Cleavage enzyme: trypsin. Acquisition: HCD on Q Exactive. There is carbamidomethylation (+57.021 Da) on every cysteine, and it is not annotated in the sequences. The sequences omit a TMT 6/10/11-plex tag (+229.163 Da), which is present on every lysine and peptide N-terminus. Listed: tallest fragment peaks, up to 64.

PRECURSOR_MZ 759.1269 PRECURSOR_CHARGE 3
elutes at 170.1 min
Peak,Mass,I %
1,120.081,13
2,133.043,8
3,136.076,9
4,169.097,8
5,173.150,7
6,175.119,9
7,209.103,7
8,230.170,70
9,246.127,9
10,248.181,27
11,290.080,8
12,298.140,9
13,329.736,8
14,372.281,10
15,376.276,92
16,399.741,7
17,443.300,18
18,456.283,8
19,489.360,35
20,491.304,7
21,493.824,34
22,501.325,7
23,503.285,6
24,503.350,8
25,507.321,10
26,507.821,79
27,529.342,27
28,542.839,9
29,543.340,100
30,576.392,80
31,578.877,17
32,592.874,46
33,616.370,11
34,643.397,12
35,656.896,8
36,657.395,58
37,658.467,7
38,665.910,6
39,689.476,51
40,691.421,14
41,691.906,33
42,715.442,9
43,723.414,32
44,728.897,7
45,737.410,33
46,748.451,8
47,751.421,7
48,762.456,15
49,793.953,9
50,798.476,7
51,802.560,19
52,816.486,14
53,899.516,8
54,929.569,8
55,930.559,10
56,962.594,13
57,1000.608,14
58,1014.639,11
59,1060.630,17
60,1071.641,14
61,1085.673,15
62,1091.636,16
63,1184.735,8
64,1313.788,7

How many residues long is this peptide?
A total of 14 residues.

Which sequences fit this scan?
#1 AKINEAVECLLSLK (very high, 99%)

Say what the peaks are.
m/z 376.276: y1
m/z 489.360: y2
m/z 576.392: y3
m/z 689.476: y4
m/z 802.560: y5
m/z 962.594: y6
m/z 1091.636: y7
m/z 658.467: b2
m/z 329.736: b2^2
m/z 443.300: b4^2
m/z 1014.639: b5
m/z 507.821: b5^2
m/z 1085.673: b6
m/z 543.340: b6^2
m/z 1184.735: b7
m/z 592.874: b7^2
m/z 1313.788: b8
m/z 657.395: b8^2
m/z 737.410: b9^2
m/z 793.953: b10^2
m/z 728.897: b9-NH3^2
m/z 290.080: EC internal
m/z 133.043: imm(C(cam))
m/z 230.170: whole tag

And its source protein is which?
Bifunctional glutamate/proline--tRNA ligase (EPRS1, P07814), residues 848 to 861.

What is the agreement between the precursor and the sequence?
The calculated m/z comes out at 759.1269, for an error of 0.0 ppm.

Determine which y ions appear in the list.
y1, y2, y3, y4, y5, y6 and y7.

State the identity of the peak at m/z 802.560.
The peak at m/z 802.560 is assigned to y5, which represents the last 5 residues (LLSLK), charge 1+.